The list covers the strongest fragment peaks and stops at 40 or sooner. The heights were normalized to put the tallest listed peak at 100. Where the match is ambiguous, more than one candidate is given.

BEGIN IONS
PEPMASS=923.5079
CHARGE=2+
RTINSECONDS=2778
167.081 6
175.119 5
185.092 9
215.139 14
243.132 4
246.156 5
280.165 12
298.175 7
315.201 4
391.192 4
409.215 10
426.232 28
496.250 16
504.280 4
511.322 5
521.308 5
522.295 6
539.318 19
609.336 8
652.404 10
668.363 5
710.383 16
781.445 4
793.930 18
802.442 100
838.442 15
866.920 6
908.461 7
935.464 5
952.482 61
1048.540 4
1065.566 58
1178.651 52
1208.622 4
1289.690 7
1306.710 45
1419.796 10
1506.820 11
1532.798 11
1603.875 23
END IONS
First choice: EIPSLQLINQTLSYAR
ID confidence: 99%
Lower-ranked matches: nothing close
Formula: C82H136N22O26 | Calculated monoisotopic mass: 1844.9996 Da | Precursor mass error: +0.9 ppm | Share of listed intensity explained: 92% | Backbone bonds with an ion: 14 of 15 | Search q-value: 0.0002 | Neutral mass: 1845.001 Da
Ion assignments:
167.08: int(PS-18)
175.12: y1
185.09: int(PS)
215.14: a2
243.13: b2
246.16: y2
280.17: int(IPS-18)
298.18: int(IPS)
409.22: y3
426.23: int(PSLQ)
496.25: y4
522.30: b5-18
539.32: int(PSLQL)
609.34: y5
652.40: int(PSLQLI)
668.36: b6
710.38: y6
781.45: b7
793.93: y14-17^2
802.44: y14^2
838.44: y7
935.46: y8-17
952.48: y8
1048.54: y9-17
1065.57: y9
1178.65: y10
1289.69: y11-17
1306.71: y11
1419.80: y12
1506.82: y13
1603.88: y14

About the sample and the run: The biological material was derived from Arabidopsis thaliana. The sample: material: cell suspension culture; extract: GSrhino affinity purification, on-bead digest. Peptides were generated by digestion with trypsin. The instrument was Q Exactive.